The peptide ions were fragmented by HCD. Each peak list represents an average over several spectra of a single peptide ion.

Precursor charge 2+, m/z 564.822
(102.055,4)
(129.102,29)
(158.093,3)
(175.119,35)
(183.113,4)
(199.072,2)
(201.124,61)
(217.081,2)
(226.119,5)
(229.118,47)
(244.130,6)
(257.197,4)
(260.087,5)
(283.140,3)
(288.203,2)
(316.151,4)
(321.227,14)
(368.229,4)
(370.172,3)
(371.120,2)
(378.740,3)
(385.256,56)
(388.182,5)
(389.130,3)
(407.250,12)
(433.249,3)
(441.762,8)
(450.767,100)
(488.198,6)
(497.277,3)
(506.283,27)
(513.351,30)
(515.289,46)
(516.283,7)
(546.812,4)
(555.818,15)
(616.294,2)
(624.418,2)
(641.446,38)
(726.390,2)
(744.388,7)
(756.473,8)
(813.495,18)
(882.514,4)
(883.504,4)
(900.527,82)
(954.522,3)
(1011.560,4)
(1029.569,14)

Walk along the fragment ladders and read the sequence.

The neutral mass is 1127.629 Da for the 2+ precursor at m/z 564.822.

y ions: C-terminus first, starting mass water plus a proton (19.018):
y1 175.119: +156.101 = R
y2 288.203: +113.084 = L/I
y3 385.256: +97.053 = P
y4 513.351: +128.095 = K
y5 641.446: +128.095 = K
y6 756.473: +115.027 = D
y7 813.495: +57.022 = G
y8 900.527: +87.032 = S
y9 1029.569: +129.042 = E
The gap from the last y ion to the whole peptide (MH+) is 99.07, which corresponds to V

The b-ion series, read from the N-terminus, with a start of 1.007 (one proton):
b2 229.118: +228.111 = a gap consistent with D + L/I, or E + V, or M + P
b3 316.151: +87.033 = S
b5 488.198: +172.047 = a gap consistent with D + G
b6 616.294: +128.096 = K
b7 744.388: +128.094 = K
b9 954.522: +210.134 = a gap consistent with L/I + P
Taking water and the last b ion from MH+ leaves 156.10 = R

The match is the peptide VESGDKKPLR. Its calculated mass is 1127.630 Da. The ladders do not distinguish L from I.

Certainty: confident, 99%
Explained peaks: 102.06 = E immonium, 158.09 = y1-NH3, 175.12 = y1, 199.07 = ES-H2O internal, 201.12 = a2, 217.08 = ES internal, 229.12 = b2, 244.13 = DK internal, 257.20 = KK internal, 260.09 = SGD internal, 288.20 = y2, 316.15 = b3, 321.23 = y5 2+, 368.23 = y3-NH3, 378.74 = y6 2+, 385.26 = y3, 388.18 = SGDK internal, 389.13 = ESGD internal, 407.25 = y7 2+, 441.76 = y8-H2O 2+, 450.77 = y8 2+, 488.20 = b5, 506.28 = y9-H2O 2+, 513.35 = y4, 515.29 = y9 2+, 555.82 = precursor-H2O 2+, 616.29 = b6, 624.42 = y5-NH3, 641.45 = y5, 744.39 = b7, 756.47 = y6, 813.50 = y7, 882.51 = y8-H2O, 883.50 = y8-NH3, 900.53 = y8, 954.52 = b9, 1011.56 = y9-H2O, 1029.57 = y9